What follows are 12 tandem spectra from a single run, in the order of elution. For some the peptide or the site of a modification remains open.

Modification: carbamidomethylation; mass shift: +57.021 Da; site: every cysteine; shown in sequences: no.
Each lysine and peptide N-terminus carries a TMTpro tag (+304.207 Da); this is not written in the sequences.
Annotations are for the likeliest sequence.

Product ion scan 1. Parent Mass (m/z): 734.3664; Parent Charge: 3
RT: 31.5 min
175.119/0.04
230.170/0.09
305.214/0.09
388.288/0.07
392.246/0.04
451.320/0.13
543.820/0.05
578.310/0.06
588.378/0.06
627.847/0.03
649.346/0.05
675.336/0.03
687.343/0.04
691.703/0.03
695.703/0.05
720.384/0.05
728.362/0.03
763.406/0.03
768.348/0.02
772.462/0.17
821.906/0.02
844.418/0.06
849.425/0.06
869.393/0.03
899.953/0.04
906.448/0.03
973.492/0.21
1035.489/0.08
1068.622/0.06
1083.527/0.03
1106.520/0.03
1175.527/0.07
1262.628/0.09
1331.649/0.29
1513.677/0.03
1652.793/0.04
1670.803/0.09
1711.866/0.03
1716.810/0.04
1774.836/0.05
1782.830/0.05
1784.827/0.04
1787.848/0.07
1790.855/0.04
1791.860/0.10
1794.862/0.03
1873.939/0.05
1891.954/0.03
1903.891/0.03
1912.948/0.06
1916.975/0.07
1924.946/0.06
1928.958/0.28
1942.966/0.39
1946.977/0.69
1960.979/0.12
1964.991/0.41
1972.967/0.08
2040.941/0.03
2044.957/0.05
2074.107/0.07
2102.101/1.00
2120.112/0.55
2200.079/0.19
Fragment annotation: y1 +K (451.320) | y2 +H (588.378) | y4 +PS (772.462) | b1 +S (392.246) | b3 +GE (578.310) | b4 +A (649.346) | b5 +A (720.384) | b6 +E (849.425) | b7 +G (906.448) | b8 +E (1035.489) | b9 +A (1106.520) | b10 +R (1262.628) | y7-H3PO4 (1068.622) | y9-H3PO4 2+ (627.847) | y12-H3PO4 2+ (763.406) | y14-H3PO4 (1711.866) | b11-H3PO4 (1331.649) | b14-H3PO4 (1652.793) | parent-H2O 3+ (728.362) | intact tag (305.214)
Proposed peptides:
1. SGEAAEGEARS(ph)PSHK 0.99
Monoisotopic mass: 2200.0771 Da
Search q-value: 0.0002
Protein: E3 SUMO-protein ligase CBX4 (Cbx4, O55187)
Organism: Mus musculus
Observed mass: 2200.077 Da

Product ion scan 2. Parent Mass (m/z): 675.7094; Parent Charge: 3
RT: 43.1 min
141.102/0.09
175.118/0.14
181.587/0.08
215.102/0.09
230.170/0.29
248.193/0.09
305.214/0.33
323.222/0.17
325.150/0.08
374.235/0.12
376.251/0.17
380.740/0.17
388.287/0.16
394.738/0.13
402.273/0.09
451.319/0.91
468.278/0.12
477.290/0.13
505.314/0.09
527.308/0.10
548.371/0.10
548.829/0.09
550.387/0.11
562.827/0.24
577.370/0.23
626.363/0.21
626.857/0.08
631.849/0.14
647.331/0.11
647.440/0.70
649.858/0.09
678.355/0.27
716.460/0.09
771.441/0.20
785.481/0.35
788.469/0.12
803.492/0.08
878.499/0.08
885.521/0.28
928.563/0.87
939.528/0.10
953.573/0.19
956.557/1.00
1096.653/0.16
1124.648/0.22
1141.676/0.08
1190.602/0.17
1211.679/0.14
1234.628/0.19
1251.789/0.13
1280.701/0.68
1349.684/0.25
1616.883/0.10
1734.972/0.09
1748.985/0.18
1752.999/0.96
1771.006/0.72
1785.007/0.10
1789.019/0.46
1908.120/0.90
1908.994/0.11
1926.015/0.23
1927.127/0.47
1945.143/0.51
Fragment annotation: y1 +K (451.319) | y2 +V (550.387) | y3 +P (647.440) | b4 (788.469) | b4 2+ (394.738) | b5 +P (885.521) | b6 +A (956.557) | b7 2+ +P (527.308) | b8 +A (1124.648) | b8 2+ (562.827) | b9 +S (1211.679) | y4-H3PO4 (716.460) | y5-H3PO4 (803.492) | b4-NH3 (771.441) | b6-NH3 (939.528) | b10-H3PO4 (1280.701) | a6 (928.563) | a8 (1096.653) | intact tag (305.214)
Proposed peptides:
1. RAQQPAPASS(ph)PVK 0.98
Monoisotopic mass: 2024.1065 Da
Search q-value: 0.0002
Protein: Myocardin-related transcription factor A (Mrtfa, Q8K4J6)
Organism: Mus musculus
Observed mass: 2024.106 Da

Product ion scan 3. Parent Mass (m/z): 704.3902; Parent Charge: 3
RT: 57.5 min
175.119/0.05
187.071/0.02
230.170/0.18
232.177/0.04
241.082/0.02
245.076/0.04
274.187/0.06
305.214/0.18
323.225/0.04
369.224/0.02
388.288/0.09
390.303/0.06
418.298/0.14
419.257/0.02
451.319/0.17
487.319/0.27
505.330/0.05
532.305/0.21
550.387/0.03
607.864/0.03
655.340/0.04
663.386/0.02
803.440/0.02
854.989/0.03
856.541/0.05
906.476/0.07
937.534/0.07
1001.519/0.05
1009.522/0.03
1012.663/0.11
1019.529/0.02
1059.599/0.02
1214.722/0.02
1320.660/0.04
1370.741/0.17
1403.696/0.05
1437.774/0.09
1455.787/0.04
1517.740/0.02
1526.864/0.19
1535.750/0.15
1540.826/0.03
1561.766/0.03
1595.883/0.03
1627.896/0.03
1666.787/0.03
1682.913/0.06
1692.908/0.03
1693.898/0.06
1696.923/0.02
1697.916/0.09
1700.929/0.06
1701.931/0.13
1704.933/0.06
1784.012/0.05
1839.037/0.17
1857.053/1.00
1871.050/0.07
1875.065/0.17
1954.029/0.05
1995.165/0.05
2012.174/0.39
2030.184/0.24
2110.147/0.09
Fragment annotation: y1 +K (451.319) | y3 +EK (1012.663) | y5 +SD (1214.722) | y5 2+ (607.864) | b1 +I (418.298) | b2 +S (505.330) | y6-NH3 2+ (663.386) | y9-H3PO4 (1595.883) | b2-H2O (487.319) | b7-H3PO4 (1001.519) | a1 (390.303) | intact tag (305.214)
Proposed peptides:
1. ISPS(ph)QSDEKK 0.55
2. IS(ph)PSQSDEKK 0.40
The fragments leave the site open.
Protein: Zinc finger protein 521 (Znf521, Q6KAS7)
Organism: Mus musculus
Observed mass: 2110.149 Da

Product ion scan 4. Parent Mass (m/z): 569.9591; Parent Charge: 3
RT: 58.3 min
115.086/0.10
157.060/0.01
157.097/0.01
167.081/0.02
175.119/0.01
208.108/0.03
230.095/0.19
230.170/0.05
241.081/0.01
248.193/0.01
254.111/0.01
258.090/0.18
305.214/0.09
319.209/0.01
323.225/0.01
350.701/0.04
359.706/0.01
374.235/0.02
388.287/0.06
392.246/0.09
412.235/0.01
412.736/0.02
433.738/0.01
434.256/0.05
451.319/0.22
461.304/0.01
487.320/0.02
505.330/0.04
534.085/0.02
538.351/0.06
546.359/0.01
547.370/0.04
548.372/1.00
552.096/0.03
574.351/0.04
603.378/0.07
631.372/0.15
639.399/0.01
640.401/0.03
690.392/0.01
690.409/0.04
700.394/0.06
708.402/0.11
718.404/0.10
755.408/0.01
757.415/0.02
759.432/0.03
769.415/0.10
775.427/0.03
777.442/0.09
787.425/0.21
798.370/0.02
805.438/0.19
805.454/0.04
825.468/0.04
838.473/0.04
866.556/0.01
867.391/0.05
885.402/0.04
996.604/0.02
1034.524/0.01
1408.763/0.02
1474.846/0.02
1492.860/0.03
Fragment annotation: y1 +K (451.319) | y2 +P (548.372) | y3 +C (708.402) | y4 +P (805.454) | b1 +S (392.246) | b2 +L (505.330) | y3-H2O (690.392) | b2-H2O (487.320) | b3-H3PO4 (574.351) | b4-H3PO4 (631.372) | b5-H3PO4 (718.404) | b5-H2O (798.370) | b6-H3PO4 (805.438) | b6-H2O (885.402) | int(PC-CO) (230.095) | int(PC) (258.090) | intact tag (305.214)
Proposed peptides:
1. SLS(ph)GSSPCPK 0.95
Monoisotopic mass: 1706.8560 Da
Protein: Serine/arginine repetitive matrix protein 2 (Srrm2, Q8BTI8)
Organism: Mus musculus
Observed mass: 1706.855 Da

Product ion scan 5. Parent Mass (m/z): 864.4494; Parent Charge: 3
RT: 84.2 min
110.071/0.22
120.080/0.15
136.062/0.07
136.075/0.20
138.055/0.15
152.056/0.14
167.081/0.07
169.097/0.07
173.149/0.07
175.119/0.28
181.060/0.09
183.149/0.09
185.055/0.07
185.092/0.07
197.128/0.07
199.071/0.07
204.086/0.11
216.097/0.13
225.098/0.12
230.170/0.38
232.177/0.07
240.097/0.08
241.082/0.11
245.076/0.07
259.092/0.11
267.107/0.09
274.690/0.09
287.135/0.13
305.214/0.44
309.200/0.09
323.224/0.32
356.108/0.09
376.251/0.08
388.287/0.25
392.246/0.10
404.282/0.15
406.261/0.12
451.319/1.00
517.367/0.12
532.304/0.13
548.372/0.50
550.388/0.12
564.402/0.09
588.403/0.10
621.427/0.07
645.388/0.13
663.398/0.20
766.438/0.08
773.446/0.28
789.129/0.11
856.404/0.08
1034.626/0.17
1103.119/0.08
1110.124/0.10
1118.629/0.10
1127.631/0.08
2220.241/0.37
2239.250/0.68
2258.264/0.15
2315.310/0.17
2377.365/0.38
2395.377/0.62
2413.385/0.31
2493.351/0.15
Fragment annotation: y1 +R (175.119) | b1 +T (406.261) | b4 +GSL (663.398) | y7-H3PO4 (1034.626) | b3-H2O (532.304) | b4-H2O (645.388) | b5-H2O (773.446) | intact tag (305.214)
Proposed peptides:
1. TGSLQLS(ph)STSIGTSS(ph)LKR 0.10
2. TGSLQLS(ph)STSIGTS(ph)SLKR 0.10
3. TGS(ph)LQLSSTSIGTSS(ph)LKR 0.05
4. TGS(ph)LQLSSTSIGTS(ph)SLKR 0.05
The fragments leave the site open.
Observed mass: 2590.326 Da

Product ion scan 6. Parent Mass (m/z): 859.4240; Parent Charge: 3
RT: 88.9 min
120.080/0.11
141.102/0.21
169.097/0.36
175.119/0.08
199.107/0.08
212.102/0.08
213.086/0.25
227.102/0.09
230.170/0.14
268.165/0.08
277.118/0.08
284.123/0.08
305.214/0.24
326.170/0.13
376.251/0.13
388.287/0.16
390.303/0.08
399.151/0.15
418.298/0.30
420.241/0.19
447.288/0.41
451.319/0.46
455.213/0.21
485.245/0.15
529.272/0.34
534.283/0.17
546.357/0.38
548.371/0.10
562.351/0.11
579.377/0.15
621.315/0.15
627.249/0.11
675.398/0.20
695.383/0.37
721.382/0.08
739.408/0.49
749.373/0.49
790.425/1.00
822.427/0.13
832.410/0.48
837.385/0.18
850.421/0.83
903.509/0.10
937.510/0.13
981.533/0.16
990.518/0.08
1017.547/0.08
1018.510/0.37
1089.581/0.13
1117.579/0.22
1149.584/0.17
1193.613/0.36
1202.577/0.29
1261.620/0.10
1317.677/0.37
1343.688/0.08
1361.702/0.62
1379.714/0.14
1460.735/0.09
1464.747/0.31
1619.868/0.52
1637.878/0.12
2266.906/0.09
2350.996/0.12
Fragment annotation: y1 +R (175.119) | y5 (627.249) | y7 +PI (837.385) | b1 +D (420.241) | b2 +N (534.283) | b3 +S (621.315) | b4 +Q (749.373) | b5 +T (850.421) | b7 +PA (1018.510) | b8 +V (1117.579) | y5-H3PO4 (529.272) | y7-H3PO4 (739.408) | y9-H3PO4 (981.533) | y11-H3PO4 (1193.613) | y13-H3PO4 (1361.702) | b5-H2O (832.410) | a4 (721.382) | a5 (822.427) | a7 (990.518) | a8 (1089.581) | int(PAV) (268.165) | int(APD) (284.123) | int(PDL) (326.170) | int(PDLE) (455.213) | intact tag (305.214)
Proposed peptides:
1. DNSQTPAVPAPDLEPIPSTS(ph)R 0.45
2. DNSQTPAVPAPDLEPIPS(ph)TSR 0.40
3. DNSQTPAVPAPDLEPIPST(ph)SR 0.15
The fragments leave the site open.
Protein: Multiple PDZ domain protein (Mpdz, Q8VBX6)
Organism: Mus musculus
Observed mass: 2575.250 Da

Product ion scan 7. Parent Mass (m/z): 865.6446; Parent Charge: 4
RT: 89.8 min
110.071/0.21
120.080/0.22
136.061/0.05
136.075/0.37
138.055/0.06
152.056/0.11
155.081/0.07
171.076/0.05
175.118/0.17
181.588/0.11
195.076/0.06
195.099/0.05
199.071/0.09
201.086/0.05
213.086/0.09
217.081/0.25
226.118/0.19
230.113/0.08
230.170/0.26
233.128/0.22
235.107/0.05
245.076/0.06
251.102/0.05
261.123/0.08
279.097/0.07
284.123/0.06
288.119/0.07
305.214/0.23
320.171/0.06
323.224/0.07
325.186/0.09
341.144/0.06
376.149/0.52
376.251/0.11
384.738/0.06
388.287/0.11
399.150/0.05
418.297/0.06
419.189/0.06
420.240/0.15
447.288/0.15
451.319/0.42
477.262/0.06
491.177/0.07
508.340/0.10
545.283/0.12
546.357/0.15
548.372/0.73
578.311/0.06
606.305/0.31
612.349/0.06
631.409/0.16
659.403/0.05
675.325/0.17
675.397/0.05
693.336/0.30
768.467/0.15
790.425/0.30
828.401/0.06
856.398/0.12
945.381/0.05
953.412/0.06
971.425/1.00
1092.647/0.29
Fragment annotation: y1 +K (451.319) | y2 +P (548.372) | b1 +D (420.240) | b2 +G (477.262) | b3 +E (606.305) | b4 +S (693.336) | b5 +Y (856.398) | b6 +D (971.425) | y3-H3PO4 (631.409) | y4-H3PO4 (768.467) | y4-H3PO4 2+ (384.738) | y7-H3PO4 (1092.647) | y8-H3PO4 2+ (612.349) | b4-H2O (675.325) | b6-H2O (953.412) | a3 (578.311) | a5 (828.401) | int(ES-H2O) (199.071) | int(EA) (201.086) | int(DP) (213.086) | int(ES) (217.081) | int(PQ) (226.118) | int(TQ) (230.113) | int(PY-CO) (233.128) | int(FS) (235.107) | int(SY) (251.102) | int(PY) (261.123) | int(YD) (279.097) | int(SEA) (288.119) | int(PQV) (325.186) | int(YDP) (376.149) | int(DPYD) (491.177) | immonium H (110.071) | immonium F (120.080) | immonium Y (136.075) | intact tag (305.214)
Proposed peptides:
1. DGESYDPYDFSEAETQMPQVHT(ph)PK 0.99
Monoisotopic mass: 3458.5511 Da
Protein: DNA replication licensing factor MCM3 (Mcm3, P25206)
Organism: Mus musculus
Observed mass: 3458.549 Da

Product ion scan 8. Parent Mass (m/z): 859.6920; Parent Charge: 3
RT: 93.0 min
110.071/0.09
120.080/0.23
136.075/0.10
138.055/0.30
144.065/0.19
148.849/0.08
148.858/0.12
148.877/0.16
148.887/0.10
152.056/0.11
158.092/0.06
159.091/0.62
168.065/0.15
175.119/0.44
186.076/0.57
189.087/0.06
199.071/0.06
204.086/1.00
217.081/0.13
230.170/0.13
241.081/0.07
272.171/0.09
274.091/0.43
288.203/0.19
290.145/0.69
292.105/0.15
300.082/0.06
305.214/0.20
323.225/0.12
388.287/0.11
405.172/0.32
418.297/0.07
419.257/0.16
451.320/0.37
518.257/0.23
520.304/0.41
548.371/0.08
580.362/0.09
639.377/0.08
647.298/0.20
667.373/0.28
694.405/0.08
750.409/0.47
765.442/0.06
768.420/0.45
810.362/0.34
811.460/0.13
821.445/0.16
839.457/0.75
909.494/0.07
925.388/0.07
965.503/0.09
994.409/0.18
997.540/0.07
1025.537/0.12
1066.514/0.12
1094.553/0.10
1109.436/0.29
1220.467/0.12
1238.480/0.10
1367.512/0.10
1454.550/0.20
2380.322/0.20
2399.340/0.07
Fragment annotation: y1 +R (175.119) | y2 +D (290.145) | y3 +D (405.172) | y4 +I (518.257) | y5 +E (647.298) | y6 +Y (810.362) | y7 +D (925.388) | b1 +N (419.257) | b2 +T (520.304) | b3 +F (667.373) | b4 +T (768.420) | b5 +A (839.457) | b6 +W (1025.537) | y1-NH3 (158.092) | y8-H3PO4 (994.409) | y9-H3PO4 (1109.436) | y10-H3PO4 (1238.480) | y11-H3PO4 (1367.512) | y12-H3PO4 (1454.550) | b4-H2O (750.409) | b5-H2O (821.445) | b7-H2O (1094.553) | a3 (639.377) | a5 (811.460) | a6 (997.540) | int(SE-CO) (189.087) | int(SE-H2O) (199.071) | int(SE) (217.081) | immonium F (120.080) | immonium Y (136.075) | immonium W (159.091) | intact tag (305.214)
Proposed peptides:
1. NTFTAWSEEDS(ph)DYEIDDR 0.99
Monoisotopic mass: 2576.0553 Da
Protein: La-related protein 1 (Larp1, Q6ZQ58)
Organism: Mus musculus
Observed mass: 2576.054 Da

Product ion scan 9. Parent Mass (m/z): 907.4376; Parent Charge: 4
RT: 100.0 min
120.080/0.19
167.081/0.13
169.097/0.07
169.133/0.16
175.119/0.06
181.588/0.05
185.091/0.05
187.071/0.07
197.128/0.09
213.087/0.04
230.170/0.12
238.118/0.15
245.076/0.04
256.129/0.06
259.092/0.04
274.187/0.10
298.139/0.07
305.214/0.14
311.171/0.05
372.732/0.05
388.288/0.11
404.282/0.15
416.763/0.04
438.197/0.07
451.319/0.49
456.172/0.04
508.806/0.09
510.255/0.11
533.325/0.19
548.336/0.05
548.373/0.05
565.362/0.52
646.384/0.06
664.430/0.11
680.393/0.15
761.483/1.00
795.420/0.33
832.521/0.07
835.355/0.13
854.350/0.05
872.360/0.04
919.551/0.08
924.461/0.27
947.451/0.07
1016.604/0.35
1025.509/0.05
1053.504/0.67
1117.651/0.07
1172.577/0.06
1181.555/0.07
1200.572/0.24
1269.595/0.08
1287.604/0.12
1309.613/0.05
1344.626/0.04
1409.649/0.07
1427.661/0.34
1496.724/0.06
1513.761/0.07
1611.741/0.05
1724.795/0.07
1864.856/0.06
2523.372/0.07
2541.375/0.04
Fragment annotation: y1 +K (451.319) | y2 +N (565.362) | y3 +V (664.430) | y4 +P (761.483) | y5 +A (832.521) | y5 2+ (416.763) | y6 +S (919.551) | y7 +P (1016.604) | y7 2+ (508.806) | y8 +T (1117.651) | b1 +V (404.282) | b2 +E (533.325) | b3 +F (680.393) | b4 +D (795.420) | b5 +E (924.461) | b6 +E (1053.504) | b7 +F (1200.572) | b8 +S (1287.604) | b9 +G (1344.626) | y2-NH3 (548.336) | y4-NH3 2+ (372.732) | b8-H2O (1269.595) | b10-H3PO4 (1427.661) | b13-H3PO4 (1724.795) | a6 (1025.509) | a7 (1172.577) | int(PS-H2O) (167.081) | int(PA) (169.097) | int(PV-CO) (169.133) | int(PS) (185.091) | int(EG) (187.071) | int(PV) (197.128) | int(PSA-H2O) (238.118) | int(DE) (245.076) | int(PSA) (256.129) | int(EE) (259.092) | int(PAE) (298.139) | int(PVN) (311.171) | immonium F (120.080) | intact tag (305.214)
Proposed peptides:
1. VEFDEEFSGT(ph)PAEGTGEETLTPSAPVNK 0.90
Monoisotopic mass: 3625.7210 Da
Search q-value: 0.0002
Protein: DNA topoisomerase 2-beta (Top2b, Q64511)
Organism: Mus musculus
Observed mass: 3625.721 Da

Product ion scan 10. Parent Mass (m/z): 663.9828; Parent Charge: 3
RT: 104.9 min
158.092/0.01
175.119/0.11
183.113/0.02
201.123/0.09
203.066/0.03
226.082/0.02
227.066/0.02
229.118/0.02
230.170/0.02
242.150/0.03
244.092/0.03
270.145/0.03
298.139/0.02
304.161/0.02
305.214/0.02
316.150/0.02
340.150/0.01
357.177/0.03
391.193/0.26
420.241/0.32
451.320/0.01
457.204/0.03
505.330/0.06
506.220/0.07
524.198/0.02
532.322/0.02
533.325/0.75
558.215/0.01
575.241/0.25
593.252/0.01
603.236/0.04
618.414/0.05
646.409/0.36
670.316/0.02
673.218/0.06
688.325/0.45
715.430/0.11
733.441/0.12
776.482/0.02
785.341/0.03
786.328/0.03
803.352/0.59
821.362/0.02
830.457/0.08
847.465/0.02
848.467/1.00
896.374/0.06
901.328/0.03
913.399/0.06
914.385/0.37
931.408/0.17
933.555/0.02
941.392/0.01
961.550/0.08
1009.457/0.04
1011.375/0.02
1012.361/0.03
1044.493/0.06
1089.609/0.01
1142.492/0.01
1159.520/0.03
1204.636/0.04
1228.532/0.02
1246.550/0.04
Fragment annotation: y1 +R (175.119) | y2 +E (304.161) | y3 +S (391.193) | y4 +D (506.220) | y5 +S(ph) (673.218) | y7 +DI (901.328) | b1 +D (420.241) | b2 +L (533.325) | b3 +L (646.409) | b4 +S (733.441) | b5 +D (848.467) | b6 +L (961.550) | b7 +Q (1089.609) | b8 +D (1204.636) | y1-NH3 (158.092) | y5-H3PO4 (575.241) | y6-H3PO4 (688.325) | y7-H3PO4 (803.352) | y8-H3PO4 (931.408) | y8-H2O (1011.375) | y8-NH3 (1012.361) | y9-H3PO4 (1044.493) | y10-H3PO4 (1159.520) | y11-H3PO4 (1246.550) | b4-H2O (715.430) | b5-H2O (830.457) | a2 (505.330) | a3 (618.414) | a6 (933.555) | int(LS-H2O) (183.113) | int(LS) (201.123) | int(SD) (203.066) | int(DL) (229.118) | int(LQ) (242.150) | int(QD) (244.092) | int(LSD-H2O) (298.139) | int(LSD) (316.150) | int(DLQ) (357.177) | intact tag (305.214)
Proposed peptides:
1. DLLSDLQDIS(ph)DSER 0.99
Monoisotopic mass: 1988.9264 Da
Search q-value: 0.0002
Protein: Cyclin-dependent kinase 11B (Cdk11b, P24788)
Organism: Mus musculus
Observed mass: 1988.927 Da

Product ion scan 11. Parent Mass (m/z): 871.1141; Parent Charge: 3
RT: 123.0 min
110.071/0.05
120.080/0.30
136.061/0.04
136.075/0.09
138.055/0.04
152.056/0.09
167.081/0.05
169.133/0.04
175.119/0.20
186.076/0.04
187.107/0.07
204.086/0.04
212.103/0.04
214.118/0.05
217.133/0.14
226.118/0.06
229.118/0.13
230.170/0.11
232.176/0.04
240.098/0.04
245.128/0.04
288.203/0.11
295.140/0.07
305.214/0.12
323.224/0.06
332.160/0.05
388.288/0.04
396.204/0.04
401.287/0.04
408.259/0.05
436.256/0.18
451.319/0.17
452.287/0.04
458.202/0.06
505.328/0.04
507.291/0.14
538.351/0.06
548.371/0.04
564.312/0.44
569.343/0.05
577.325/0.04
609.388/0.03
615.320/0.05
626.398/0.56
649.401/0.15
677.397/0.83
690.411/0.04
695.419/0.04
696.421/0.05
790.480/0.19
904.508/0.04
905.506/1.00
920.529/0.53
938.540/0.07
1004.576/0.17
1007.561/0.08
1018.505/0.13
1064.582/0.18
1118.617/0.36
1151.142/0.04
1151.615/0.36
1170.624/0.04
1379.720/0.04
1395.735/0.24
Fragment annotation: y1 +R (175.119) | y2 +I (288.203) | y3 +L (401.287) | y5 +PQ (626.398) | y8 +PQS(ph) (1018.505) | b1 +M (436.256) | b2 +A (507.291) | b3 +G (564.312) | b4 +I (677.397) | b5 +L (790.480) | b6 +D (905.506) | b7 +V (1004.576) | b8 +N (1118.617) | y6-H3PO4 (695.419) | y8-H3PO4 (920.529) | y9-H3PO4 (1007.561) | y10-H3PO4 (1064.582) | y11-H3PO4 (1151.615) | y13-H3PO4 (1395.735) | a1 (408.259) | a4 (649.401) | int(NP) (212.103) | int(VN) (214.118) | int(PF-CO) (217.133) | int(PQ) (226.118) | int(LD) (229.118) | int(PF) (245.128) | int(PFS) (332.160) | int(PQLI) (452.287) | immonium F (120.080) | intact tag (305.214)
Proposed peptides:
1. MAGILDVNPFSGSPQS(ph)PQLIR 0.99
Monoisotopic mass: 2610.3202 Da
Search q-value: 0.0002
Protein: Nucleoporin NDC1 (Ndc1, Q8VCB1)
Organism: Mus musculus
Observed mass: 2610.320 Da

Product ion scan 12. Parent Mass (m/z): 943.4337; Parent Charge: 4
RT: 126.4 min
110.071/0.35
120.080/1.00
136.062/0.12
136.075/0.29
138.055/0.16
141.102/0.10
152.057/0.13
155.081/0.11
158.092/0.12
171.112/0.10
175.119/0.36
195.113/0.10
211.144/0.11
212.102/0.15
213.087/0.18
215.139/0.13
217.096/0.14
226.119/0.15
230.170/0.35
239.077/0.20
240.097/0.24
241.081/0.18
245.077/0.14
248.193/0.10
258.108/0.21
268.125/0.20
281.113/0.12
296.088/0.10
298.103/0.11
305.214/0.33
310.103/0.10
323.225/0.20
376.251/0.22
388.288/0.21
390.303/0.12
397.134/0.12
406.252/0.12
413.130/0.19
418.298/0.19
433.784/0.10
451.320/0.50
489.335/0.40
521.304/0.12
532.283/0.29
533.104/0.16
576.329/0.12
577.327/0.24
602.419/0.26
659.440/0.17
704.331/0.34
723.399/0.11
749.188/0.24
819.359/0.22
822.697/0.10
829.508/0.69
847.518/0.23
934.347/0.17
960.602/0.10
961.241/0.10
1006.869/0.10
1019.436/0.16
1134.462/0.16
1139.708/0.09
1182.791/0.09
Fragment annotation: y1 +R (175.119) | y5 (532.283) | y7 +GD (704.331) | y8 +D (819.359) | y10 +AE (1019.436) | y11 +D (1134.462) | b1 +A (376.251) | b2 +L (489.335) | b3 +L (602.419) | b4 +G (659.440) | b6 +TS (847.518) | b7 +L (960.602) | y1-NH3 (158.092) | b6-H2O (829.508) | immonium F (120.080) | intact tag (305.214)
Proposed peptides:
1. ALLGTSLLLDGVES(ph)ESDEEFFDAEDGDSQAAR 0.45
2. ALLGTSLLLDGVESES(ph)DEEFFDAEDGDSQAAR 0.40
The fragments leave the site open.
Protein: Intermembrane lipid transfer protein VPS13C (Vps13c, Q8BX70)
Organism: Mus musculus
Observed mass: 3769.706 Da

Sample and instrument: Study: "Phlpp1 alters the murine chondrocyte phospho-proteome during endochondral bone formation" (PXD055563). The biological material was derived from Mus musculus. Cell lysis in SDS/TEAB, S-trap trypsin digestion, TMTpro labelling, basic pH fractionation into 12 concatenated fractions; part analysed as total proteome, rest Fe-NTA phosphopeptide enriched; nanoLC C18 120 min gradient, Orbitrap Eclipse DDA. Sample conditions: material: chondrocytes; extract: phosphopeptide enriched (Fe-NTA); fraction: 11. Proteins were proteolysed with trypsin.